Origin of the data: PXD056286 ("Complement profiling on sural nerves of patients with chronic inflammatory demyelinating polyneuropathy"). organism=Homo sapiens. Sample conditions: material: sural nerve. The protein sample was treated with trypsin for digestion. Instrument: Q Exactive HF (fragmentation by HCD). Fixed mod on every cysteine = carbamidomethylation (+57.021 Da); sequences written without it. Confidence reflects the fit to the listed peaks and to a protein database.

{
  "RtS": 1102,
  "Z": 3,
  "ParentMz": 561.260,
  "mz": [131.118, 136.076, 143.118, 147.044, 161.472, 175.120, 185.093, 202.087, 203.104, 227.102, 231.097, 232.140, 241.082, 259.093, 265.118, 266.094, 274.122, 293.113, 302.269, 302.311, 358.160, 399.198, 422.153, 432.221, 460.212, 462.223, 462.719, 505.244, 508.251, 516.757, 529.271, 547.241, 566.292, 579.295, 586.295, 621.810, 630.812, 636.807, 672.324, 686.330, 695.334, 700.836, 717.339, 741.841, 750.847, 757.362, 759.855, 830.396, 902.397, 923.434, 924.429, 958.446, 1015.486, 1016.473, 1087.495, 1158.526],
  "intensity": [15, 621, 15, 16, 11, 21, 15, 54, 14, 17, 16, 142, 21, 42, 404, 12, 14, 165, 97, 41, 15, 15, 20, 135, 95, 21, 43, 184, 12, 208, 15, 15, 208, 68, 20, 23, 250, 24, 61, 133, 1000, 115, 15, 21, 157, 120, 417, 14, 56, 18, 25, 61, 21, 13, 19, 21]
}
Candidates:
1. YEEEVLSREDAEGR (prob. 0.99)
Formula: C69H108N20O29
Monoisotopic mass: 1680.7591 Da
Matched intensity: 77%
Bonds covered: 10 of 13
Protein: Neurofilament light polypeptide (NEFL, P07196)
Neutral mass: 1680.758 Da
Fragment annotation:
y12^2: 695.334
Y immonium: 136.076
y13^2: 759.855
a2: 265.118
y11^2: 630.812
y9^2: 516.757
y10^2: 566.292
b2: 293.113
y13-H2O^2: 750.847
y2: 232.140
y4: 432.221
y12-H2O^2: 686.330
y8^2: 460.212
y8-NH3: 902.397
int(EE): 259.093
y11-H2O^2: 621.810
y1: 175.120
y9-NH3: 1015.486
int(EE-H2O): 241.082
b3: 422.153
int(EE-CO): 231.097
y5: 547.241
int(EEV): 358.160